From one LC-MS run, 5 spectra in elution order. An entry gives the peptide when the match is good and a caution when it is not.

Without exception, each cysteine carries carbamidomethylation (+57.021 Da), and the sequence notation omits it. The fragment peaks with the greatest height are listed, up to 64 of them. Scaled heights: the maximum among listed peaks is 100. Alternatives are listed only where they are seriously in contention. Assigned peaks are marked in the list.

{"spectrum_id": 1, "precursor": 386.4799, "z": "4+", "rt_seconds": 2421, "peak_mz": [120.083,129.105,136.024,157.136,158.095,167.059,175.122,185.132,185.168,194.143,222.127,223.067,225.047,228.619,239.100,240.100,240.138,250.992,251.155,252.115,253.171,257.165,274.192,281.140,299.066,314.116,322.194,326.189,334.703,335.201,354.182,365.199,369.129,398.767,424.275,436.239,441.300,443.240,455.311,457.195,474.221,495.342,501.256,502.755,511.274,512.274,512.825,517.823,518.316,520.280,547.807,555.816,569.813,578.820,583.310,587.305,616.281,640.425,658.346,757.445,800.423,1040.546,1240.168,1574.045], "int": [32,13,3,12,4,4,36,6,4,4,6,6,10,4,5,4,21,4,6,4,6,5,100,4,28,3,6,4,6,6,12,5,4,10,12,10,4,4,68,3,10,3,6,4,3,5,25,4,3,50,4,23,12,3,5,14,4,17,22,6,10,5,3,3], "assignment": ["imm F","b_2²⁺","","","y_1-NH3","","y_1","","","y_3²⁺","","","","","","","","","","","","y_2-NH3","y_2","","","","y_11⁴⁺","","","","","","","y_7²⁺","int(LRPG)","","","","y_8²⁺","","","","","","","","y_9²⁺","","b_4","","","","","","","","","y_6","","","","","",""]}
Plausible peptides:
#1 KKNFDLRPGVIVR picked at isotope +1 (confidence 60%)
#2 KKN[+0.9840]FDLRPGVIVR (confidence 25%)
Either deamidation, or the instrument picked a heavier isotope.

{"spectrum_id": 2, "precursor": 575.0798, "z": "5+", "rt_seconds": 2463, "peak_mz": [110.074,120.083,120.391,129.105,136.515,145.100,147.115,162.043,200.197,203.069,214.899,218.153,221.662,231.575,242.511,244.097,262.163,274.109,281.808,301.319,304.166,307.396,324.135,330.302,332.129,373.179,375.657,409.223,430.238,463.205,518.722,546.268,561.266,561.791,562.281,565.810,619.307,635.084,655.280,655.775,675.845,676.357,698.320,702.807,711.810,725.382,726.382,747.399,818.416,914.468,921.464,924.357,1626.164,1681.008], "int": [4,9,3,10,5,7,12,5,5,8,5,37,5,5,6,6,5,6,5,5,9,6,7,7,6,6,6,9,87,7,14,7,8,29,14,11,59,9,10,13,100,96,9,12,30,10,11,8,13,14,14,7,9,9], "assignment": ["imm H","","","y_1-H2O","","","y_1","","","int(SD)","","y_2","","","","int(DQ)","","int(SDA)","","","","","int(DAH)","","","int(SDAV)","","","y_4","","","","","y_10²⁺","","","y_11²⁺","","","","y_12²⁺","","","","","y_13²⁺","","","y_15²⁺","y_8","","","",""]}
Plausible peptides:
#1 [+42.0106]-HPDKICDQISDAVLDAHLQQDPDAK (confidence 90%)
Modified residues: acetylation on the N-terminus
Monoisotopic mass: 2870.3505 Da
Intensity explained: 50%

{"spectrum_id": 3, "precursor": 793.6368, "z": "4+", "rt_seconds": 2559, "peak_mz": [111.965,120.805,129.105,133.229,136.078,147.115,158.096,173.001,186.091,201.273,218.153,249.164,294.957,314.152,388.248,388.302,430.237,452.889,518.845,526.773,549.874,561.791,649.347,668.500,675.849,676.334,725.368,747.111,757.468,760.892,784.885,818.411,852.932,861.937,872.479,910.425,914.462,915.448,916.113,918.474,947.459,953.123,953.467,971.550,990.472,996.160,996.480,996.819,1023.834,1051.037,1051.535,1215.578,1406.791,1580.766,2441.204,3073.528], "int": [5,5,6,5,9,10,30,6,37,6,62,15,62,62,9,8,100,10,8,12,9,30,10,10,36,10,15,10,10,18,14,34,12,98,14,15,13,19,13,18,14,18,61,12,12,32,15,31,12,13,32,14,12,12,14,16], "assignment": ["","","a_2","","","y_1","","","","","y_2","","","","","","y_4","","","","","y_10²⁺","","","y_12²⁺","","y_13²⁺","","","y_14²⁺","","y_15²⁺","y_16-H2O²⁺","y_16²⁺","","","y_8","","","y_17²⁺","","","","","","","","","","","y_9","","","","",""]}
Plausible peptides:
#1 VGEGHPDKICDQISDAVLDAHLQQDPDAK (confidence 90%)
Modified residues: only the fixed ones
Monoisotopic mass: 3170.4939 Da
Intensity explained: 40%

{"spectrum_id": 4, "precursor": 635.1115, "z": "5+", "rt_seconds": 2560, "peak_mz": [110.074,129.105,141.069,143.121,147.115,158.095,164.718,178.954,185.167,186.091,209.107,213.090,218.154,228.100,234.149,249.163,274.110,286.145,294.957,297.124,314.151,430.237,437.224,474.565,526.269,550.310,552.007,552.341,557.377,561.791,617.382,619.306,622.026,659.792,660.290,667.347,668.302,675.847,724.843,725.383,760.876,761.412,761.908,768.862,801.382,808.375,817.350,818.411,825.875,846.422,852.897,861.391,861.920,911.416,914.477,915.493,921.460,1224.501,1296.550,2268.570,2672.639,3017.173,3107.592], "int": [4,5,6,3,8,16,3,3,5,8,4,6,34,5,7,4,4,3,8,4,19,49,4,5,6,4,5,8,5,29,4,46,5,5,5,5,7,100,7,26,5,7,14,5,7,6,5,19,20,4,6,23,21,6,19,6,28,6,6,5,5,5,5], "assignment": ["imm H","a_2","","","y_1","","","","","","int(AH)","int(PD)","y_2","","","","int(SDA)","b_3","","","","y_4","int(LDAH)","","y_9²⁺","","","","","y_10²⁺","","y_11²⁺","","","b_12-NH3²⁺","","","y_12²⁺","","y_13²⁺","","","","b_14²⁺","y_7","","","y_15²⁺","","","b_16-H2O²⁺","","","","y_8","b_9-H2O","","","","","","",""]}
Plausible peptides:
#1 VGEGHPDKICDQISDAVLDAHLQQDPDAK (confidence 90%)
Modified residues: only the fixed ones
Monoisotopic mass: 3170.4939 Da
Intensity explained: 55%

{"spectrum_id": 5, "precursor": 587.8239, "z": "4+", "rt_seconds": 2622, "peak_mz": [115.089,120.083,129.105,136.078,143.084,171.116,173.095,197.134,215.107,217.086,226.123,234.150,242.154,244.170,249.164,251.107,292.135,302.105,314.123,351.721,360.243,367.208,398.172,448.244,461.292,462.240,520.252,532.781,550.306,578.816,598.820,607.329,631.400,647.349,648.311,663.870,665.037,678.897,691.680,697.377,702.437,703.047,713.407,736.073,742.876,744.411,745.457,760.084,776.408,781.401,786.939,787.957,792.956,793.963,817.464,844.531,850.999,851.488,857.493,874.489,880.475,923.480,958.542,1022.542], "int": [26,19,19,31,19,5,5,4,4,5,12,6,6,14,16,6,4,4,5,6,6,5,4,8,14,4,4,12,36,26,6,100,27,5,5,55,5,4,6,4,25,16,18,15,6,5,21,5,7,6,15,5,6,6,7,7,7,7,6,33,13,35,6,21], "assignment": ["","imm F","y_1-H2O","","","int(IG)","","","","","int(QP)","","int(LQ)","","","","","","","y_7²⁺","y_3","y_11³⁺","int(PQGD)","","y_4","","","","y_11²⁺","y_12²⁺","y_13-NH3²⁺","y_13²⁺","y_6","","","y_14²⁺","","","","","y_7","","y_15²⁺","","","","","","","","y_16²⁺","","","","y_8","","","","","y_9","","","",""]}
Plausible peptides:
#1 HLQPSGRFVIGGPQGDAGLTGRK (confidence 90%)
Modified residues: none
Monoisotopic mass: 2347.2509 Da
Intensity explained: 52%

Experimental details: Source species: Homo sapiens. Fragmentation used: HCD.